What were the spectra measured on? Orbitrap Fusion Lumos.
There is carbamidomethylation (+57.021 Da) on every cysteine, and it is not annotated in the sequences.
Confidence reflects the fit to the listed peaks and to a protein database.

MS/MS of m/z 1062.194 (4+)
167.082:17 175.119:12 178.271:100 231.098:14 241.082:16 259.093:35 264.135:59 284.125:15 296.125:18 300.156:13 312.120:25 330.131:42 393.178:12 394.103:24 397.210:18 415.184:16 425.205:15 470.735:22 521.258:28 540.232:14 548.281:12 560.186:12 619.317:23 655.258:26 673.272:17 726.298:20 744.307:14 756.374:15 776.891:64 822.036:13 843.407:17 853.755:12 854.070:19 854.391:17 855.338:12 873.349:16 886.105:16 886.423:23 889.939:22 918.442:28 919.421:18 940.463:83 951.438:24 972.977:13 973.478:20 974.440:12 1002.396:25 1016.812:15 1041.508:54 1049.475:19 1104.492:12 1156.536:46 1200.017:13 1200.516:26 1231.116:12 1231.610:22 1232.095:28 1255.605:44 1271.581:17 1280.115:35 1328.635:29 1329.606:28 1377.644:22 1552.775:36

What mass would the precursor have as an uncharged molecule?
The expression (m/z − 1.00728) × 4 evaluates to 4244.747 Da.

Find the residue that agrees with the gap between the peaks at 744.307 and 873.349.
Observed 129.042, residue mass 129.043, matched to glutamate (E).

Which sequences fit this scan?
1. EEALDDAEEPES(ph)PPPPPRS(ph)PS(ph)PEPTVVDTPSHASQSAR - 99%

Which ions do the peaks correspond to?
175.119 -> y1, 548.281 -> y5, 619.317 -> y6, 756.374 -> y7, 843.407 -> y8, 940.463 -> y9, 470.735 -> y9²⁺, 1041.508 -> y10, 521.258 -> y10²⁺, 1156.536 -> y11, 1255.605 -> y12, 1552.775 -> y15, 776.891 -> y15²⁺, 889.939 -> y17²⁺, 259.093 -> b2, 330.131 -> b3, 673.272 -> b6, 744.307 -> b7, 873.349 -> b8, 1002.396 -> b9, 972.977 -> y19-H3PO4²⁺, 1280.115 -> y24-H3PO4²⁺, 1328.635 -> y25-H3PO4²⁺, 241.082 -> b2-H2O, 312.120 -> b3-H2O, 425.205 -> b4-H2O, 540.232 -> b5-H2O, 655.258 -> b6-H2O, 726.298 -> b7-H2O, 855.338 -> b8-H2O, 231.098 -> a2, 300.156 -> int ALD, 394.103 -> int PES(ph), 415.184 -> int ALDD, 973.478 -> y19-H3PO4²⁺ iso1

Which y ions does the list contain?
y1, y5, y6, y7, y8, y9, y10, y11, y12, y15 and y17.

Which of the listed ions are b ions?
b2, b3, b6, b7, b8 and b9.